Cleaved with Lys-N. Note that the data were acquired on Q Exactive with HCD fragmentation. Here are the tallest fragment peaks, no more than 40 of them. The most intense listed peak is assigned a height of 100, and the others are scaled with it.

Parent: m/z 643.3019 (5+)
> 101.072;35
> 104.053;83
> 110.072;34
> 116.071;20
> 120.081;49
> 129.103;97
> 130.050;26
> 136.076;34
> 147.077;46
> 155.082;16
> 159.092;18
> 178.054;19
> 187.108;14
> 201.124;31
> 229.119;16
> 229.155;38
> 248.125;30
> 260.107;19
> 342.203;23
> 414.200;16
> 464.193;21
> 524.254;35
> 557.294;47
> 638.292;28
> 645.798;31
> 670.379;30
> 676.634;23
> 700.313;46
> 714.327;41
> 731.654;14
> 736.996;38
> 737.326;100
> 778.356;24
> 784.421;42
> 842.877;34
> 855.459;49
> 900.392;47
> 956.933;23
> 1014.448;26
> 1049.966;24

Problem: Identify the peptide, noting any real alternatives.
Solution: KLEADINAMQADLDEQHNEVRQAEERC(cam)
ID confidence: very high

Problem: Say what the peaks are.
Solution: {"101.07": "imm. Q", "104.05": "imm. M", "110.07": "imm. H", "201.12": "internal DI-28", "229.12": "internal DI", "260.11": "internal MQ", "414.20": "internal ADIN", "464.19": "y3", "524.25": "y8^2+", "557.29": "b5", "638.29": "y15^3+", "645.80": "y10^2+", "670.38": "b6", "676.63": "y16^3+", "700.31": "y17^3+", "714.33": "y11^2+", "778.36": "y12^2+", "784.42": "b7", "842.88": "y13^2+", "855.46": "b8", "900.39": "y14^2+", "956.93": "y15^2+", "1014.45": "y16^2+", "1049.97": "y17^2+"}

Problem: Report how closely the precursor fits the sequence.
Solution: Calculation gives m/z 643.2997, hence an error of +3.4 ppm.

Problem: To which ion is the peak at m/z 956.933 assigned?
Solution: m/z 956.933 is assigned as y15^2+, that is, the last 15 residues (LDEQHNEVRQAEERC), charge 2+.

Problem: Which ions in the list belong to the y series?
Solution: y3, y8, y10, y11, y12, y13, y14, y15, y16 and y17.